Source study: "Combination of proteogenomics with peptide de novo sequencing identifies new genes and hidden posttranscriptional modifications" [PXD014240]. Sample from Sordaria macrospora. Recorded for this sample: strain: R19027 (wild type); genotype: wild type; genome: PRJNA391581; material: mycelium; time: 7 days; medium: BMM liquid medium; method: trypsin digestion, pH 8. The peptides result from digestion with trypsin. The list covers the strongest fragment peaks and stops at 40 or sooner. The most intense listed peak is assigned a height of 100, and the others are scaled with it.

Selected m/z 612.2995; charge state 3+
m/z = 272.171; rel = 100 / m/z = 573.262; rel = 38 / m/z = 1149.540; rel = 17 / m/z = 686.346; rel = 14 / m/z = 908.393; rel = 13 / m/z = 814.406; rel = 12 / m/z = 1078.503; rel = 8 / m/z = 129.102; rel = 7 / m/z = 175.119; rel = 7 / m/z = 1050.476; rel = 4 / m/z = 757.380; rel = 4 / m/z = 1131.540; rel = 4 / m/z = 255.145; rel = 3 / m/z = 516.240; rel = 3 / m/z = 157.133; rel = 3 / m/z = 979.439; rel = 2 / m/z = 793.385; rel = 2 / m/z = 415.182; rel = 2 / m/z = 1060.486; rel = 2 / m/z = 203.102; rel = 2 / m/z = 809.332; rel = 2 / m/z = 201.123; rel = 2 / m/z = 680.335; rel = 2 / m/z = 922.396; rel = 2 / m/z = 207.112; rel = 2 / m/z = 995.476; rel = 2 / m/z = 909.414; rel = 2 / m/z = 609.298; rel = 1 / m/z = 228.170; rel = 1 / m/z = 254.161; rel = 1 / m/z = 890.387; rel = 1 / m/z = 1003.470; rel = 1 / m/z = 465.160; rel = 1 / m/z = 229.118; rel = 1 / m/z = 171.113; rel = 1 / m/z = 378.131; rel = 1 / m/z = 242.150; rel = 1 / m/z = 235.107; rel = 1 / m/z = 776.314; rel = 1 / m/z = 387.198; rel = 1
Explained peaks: 175.119 [y(1) +R], 272.171 [y(2) +P], 387.198 [y(3) +D], 516.240 [y(4) +E], 573.262 [y(5) +G], 686.346 [y(6) +I], 757.380 [y(7) +A], 814.406 [y(8) +G], 228.170 [b(2) +VK], 908.393 [b(8)], 1078.503 [b(10) +LG], 1149.540 [b(11) +A], 254.161 [y(2)-H2O], 255.145 [y(2)-NH3], 890.387 [b(8)-H2O], 1003.470 [b(9)-H2O], 1060.486 [b(10)-H2O], 1131.540 [b(11)-H2O], 171.113 [internal-LG], 201.123 [internal-DL-CO], 207.112 [internal-SF-CO], 229.118 [internal-DL], 235.107 [internal-SF], 242.150 [internal-LGA], 378.131 [internal-FDD], 415.182 [internal-IGED], 465.160 [internal-SFDD]
Proposed sequence: VKSESFDDLGAIGEDPR
P(correct): 95%
Modifications: none; Elemental formula: C78H123N21O30; Error: +1.2 ppm; Explained intensity: 88%; Protein: Peptidase M20 dimerisation domain-containing protein (SMACR_08404, A0A8S8ZI54); Taxon: Sordaria macrospora; Precursor neutral mass: 1833.877 Da; Stretches of unproven order: V1-K2, S3-D8